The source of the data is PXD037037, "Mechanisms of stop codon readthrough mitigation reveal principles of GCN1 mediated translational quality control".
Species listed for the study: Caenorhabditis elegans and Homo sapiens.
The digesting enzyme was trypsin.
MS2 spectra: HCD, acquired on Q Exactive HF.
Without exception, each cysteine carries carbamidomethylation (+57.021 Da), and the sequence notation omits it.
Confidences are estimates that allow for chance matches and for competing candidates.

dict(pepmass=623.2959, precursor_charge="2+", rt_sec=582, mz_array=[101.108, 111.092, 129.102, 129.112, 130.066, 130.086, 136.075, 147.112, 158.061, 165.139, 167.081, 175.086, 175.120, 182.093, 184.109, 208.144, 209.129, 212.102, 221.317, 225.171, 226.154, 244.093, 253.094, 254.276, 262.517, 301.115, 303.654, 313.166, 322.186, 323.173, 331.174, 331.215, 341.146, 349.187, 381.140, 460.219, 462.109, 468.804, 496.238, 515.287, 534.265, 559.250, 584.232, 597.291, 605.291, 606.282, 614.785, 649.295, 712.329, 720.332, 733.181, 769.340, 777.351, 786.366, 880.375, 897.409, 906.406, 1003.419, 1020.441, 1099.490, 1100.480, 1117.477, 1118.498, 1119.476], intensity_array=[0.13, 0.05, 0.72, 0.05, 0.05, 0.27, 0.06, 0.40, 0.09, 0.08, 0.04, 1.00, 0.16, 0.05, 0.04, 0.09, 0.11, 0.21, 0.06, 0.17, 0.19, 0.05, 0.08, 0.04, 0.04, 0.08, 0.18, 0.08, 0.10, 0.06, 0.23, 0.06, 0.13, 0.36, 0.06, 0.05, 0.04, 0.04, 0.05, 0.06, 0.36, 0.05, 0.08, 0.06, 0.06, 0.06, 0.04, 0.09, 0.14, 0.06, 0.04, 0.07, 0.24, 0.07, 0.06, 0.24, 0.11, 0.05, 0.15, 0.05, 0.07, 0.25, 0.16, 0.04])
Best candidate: KPNEGADGQW[Oxidation]K 0.90
Modified residues: oxidation on W10
Calculated mass: 1244.5786 Da
Precursor error: -1.1 ppm
Bonds covered: 10 of 10
Taxon: Homo sapiens
Observed mass: 1244.577 Da
Matched peaks: {"147.112": "y1", "349.187": "y2", "534.265": "y4", "649.295": "y5", "720.332": "y6", "777.351": "y7", "906.406": "y8", "1020.441": "y9", "1117.477": "y10", "559.250": "y10++", "226.154": "b2", "597.291": "b6", "712.329": "b7", "769.340": "b8", "897.409": "b9", "1099.490": "b10", "129.102": "y1-H2O", "130.086": "y1-NH3", "331.174": "y2-H2O", "460.219": "y3-NH3", "1003.419": "y9-NH3", "1100.480": "y10-NH3", "208.144": "b2-H2O", "209.129": "b2-NH3", "322.186": "b3-H2O", "323.173": "b3-NH3", "880.375": "b9-NH3", "101.108": "a1", "614.785": "prec-NH3++", "184.109": "int. PN-CO", "212.102": "int. PN", "244.093": "int. NE", "301.115": "int. NEG", "341.146": "int. PNE", "584.232": "int. PNEGAD"}